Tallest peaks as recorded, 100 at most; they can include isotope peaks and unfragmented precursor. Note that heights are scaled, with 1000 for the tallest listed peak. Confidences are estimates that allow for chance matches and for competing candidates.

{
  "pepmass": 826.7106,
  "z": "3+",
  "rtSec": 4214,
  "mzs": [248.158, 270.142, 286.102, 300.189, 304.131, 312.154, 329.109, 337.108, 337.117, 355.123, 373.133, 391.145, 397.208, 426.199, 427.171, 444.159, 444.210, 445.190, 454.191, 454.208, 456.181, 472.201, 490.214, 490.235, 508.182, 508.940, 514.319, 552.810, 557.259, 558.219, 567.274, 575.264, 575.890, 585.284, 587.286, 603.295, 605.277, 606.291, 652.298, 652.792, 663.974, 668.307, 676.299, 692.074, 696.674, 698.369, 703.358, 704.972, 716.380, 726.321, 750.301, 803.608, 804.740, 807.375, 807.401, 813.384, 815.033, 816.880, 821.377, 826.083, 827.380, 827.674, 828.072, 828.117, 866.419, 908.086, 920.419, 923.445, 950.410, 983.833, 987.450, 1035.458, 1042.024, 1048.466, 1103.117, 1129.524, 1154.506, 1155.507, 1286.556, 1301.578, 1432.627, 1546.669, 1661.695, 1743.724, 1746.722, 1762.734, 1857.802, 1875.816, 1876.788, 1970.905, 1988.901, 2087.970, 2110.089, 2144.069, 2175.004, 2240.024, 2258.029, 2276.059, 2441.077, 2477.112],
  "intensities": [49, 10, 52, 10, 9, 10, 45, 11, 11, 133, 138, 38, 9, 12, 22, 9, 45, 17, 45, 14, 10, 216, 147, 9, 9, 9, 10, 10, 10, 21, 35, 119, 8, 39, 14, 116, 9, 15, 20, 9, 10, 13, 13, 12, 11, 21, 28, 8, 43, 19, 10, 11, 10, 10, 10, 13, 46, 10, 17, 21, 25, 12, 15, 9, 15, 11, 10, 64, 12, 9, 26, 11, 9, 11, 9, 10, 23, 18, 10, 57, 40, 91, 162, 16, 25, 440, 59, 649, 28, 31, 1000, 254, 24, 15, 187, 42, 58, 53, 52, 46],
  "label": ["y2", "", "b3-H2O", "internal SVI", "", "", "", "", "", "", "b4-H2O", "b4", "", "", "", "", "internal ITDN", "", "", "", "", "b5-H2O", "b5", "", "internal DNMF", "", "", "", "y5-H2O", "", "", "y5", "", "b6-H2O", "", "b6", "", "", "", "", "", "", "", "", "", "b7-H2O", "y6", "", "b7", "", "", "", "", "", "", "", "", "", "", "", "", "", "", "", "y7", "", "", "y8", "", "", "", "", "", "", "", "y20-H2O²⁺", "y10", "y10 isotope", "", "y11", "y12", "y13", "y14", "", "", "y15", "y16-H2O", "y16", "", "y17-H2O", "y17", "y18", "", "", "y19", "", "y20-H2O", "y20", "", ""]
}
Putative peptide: DSTSVIITDNMFC(cam)AGYKPDDTK
ID confidence: high
Explained intensity: 78%; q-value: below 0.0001; Protein match: Prothrombin (f2, A0A6P6PRM9); Observed mass: 2477.110 Da; Residues the ladder does not order: D1-S2, C13-A14, P18-D20, T21-K22

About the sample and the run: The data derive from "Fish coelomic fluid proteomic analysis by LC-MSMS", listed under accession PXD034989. Cleaved with trypsin. Data acquired on timsTOF Pro.